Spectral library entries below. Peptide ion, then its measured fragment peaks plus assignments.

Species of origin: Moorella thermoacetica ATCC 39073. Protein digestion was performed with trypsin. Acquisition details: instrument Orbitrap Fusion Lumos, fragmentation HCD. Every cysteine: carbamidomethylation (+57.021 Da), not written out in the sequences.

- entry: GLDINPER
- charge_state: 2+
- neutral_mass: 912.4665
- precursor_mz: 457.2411
MZ;RelativeIntensity;annotation
173.129;100.0;
712.389;85.4;
356.698;62.2;
615.336;55.1;
743.369;55.1;y_6
143.118;43.2;a_2
515.258;30.5;y_4
628.342;24.0;y_5
201.124;23.0;
401.215;21.0;y_3
175.119;19.6;y_1
129.103;17.1;
437.240;15.8;
286.141;15.0;b_3
272.172;15.0;
171.113;14.9;b_2
584.294;14.7;
147.113;11.9;
399.167;11.7;
566.283;11.2;
197.129;10.6;
308.167;10.5;
369.150;10.0;
325.633;9.8;
469.227;9.8;
276.155;9.1;
518.284;8.1;
815.466;7.8;
390.161;7.6;
340.188;7.5;
387.189;7.2;
447.674;7.0;
498.232;7.0;y_4-NH3
426.666;7.0;
258.145;6.8;a_3
694.378;6.6;
432.246;6.6;
130.087;6.4;
384.182;6.2;
569.203;5.8;
215.139;5.7;
685.344;5.1;
211.144;5.1;
319.162;4.7;
448.167;4.7;
316.627;4.5;
405.199;4.4;
531.316;4.4;
459.293;4.3;
488.284;4.3;
136.076;4.2;
526.156;4.2;
295.615;4.0;
538.291;4.0;
300.119;3.9;
240.134;3.9;
183.149;3.8;
517.256;3.7;
271.140;3.6;
261.200;3.6;
169.134;3.6;
260.198;3.5;
120.081;3.5;
157.133;3.4;
$$$$
Match confidence: almost certain

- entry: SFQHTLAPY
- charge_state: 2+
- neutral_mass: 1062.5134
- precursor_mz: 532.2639
MZ;RelativeIntensity;annotation
203.121;100.0;
279.134;78.5;y_2
231.116;58.8;
233.165;39.6;
573.299;39.5;
430.230;31.9;
720.367;31.9;
833.454;31.6;
129.103;27.7;
120.081;27.0;F immonium
785.395;26.5;b_7
344.197;26.0;
261.160;20.2;
158.101;20.0;
216.098;16.6;
230.114;16.1;
136.076;15.7;Y immonium
256.093;15.6;
802.420;13.9;
358.210;13.0;
696.344;12.9;b_6-H2O
110.071;12.8;H immonium
601.270;12.7;b_5
240.134;11.7;
175.119;11.6;
207.113;11.1;a_2
714.357;10.6;b_6
767.382;10.4;b_7-H2O
173.129;9.9;
801.420;9.7;
604.361;9.7;
178.247;9.3;
147.113;9.2;
185.165;9.1;
213.160;8.7;
204.135;8.5;
345.155;8.4;b_3-H2O
491.261;8.3;
363.165;8.3;b_3
358.139;8.2;
583.260;8.2;b_5-H2O
673.379;8.0;
235.107;7.9;b_2
486.269;7.8;
672.382;7.6;
239.150;7.4;
949.495;7.4;
201.124;7.3;
257.160;7.3;
327.167;7.3;
476.252;6.4;
272.176;6.2;
757.404;5.8;
703.327;5.6;
500.225;5.6;b_4
816.420;5.4;
458.243;5.3;
348.194;5.3;
423.234;5.2;internal HTLA
169.134;5.2;
556.273;5.1;
277.118;5.0;
764.395;4.9;
671.373;4.8;
$$$$
Match confidence: almost certain